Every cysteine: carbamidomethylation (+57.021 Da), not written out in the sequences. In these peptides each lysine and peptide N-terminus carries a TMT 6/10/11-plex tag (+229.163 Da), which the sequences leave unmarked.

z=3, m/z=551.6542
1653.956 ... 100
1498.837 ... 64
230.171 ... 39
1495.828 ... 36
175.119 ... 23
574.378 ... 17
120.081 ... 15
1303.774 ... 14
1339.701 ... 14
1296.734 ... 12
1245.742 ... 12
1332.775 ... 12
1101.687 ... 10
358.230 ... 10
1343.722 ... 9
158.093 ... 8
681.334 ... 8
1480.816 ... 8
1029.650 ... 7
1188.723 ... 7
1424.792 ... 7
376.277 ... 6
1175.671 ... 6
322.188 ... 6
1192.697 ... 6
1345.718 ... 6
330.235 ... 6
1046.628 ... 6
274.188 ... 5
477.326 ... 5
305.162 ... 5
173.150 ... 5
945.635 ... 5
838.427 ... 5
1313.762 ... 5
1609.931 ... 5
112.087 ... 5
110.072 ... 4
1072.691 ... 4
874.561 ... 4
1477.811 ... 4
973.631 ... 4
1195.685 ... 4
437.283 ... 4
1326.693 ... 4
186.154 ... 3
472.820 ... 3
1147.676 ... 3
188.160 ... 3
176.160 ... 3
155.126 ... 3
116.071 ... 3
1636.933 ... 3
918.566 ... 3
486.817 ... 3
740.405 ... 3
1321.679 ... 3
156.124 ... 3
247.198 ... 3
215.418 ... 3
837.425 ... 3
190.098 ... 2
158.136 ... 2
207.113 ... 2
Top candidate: QTKGVGASGSFR
Match confidence: very high
PTMs: only the fixed ones; Precursor mass error: -0.2 ppm; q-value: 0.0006; Taxon: Homo sapiens
Matched peaks:
y1+ 175.119
y2+ 322.188
y7+ 681.334
y9+ 837.425
b1+ 358.230
b4++ 437.283
b5++ 486.817
b6+ 1029.650
y1-NH3+ 158.093
y2-NH3+ 305.162
b10-H2O+ 1313.762
a1+ 330.235
immonium R-NH3 112.087
immonium F 120.081
tag ion 230.171

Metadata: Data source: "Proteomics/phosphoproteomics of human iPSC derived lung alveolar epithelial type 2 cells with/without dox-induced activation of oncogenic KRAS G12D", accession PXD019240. Sample source (organism): Homo sapiens. The sample: strain: iPSC line with NKX2-1 GFP and SFTPC tdTomato reporters; material: iPSC-derived alveolar epithelial type 2 cells; genotype: doxycycline-inducible KRAS G12D in AAVS1; extract: whole proteome; tmt mix: doxycycline vs vehicle. Protein cleavage by trypsin. Data acquired on Q Exactive HF-X. Fragments with a clear isotope pattern were recalculated as singly charged ions.